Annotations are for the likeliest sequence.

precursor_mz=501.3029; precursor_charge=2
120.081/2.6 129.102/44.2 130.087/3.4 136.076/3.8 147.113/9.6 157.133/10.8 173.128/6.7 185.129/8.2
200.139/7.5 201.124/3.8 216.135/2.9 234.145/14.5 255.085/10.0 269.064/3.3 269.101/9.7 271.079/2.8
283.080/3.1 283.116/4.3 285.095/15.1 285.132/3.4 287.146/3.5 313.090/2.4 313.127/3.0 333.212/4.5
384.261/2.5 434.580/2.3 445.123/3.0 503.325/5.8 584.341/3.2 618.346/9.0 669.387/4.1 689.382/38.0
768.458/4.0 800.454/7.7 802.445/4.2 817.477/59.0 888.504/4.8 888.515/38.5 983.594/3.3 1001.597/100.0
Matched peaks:
* 147.113 = y1
* 234.145 = y2
* 333.212 = y3
* 618.346 = y6
* 689.382 = y7
* 817.477 = y8
* 888.515 = y9
* 185.129 = b2
* 384.261 = b4
* 669.387 = b7
* 768.458 = b8
* 129.102 = y1-H2O
* 130.087 = y1-NH3
* 216.135 = y2-H2O
* 800.454 = y8-NH3
* 157.133 = a2
* 1001.597 = prec
* 200.139 = internal AK
Candidate sequences:
1. LAKADGIVSK | high
Modified residues: none
Chemical formula: C44H80N12O14
Calculated monoisotopic mass: 1000.5917 Da
Mass error: -0.4 ppm
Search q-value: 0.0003
Neutral mass: 1000.591 Da

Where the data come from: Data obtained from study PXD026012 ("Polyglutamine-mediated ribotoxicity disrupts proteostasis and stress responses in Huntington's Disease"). Organisms in this study: Homo sapiens and Mus musculus. Proteins were digested with trypsin. The software merged each recognised isotope cluster into one peak at charge 1.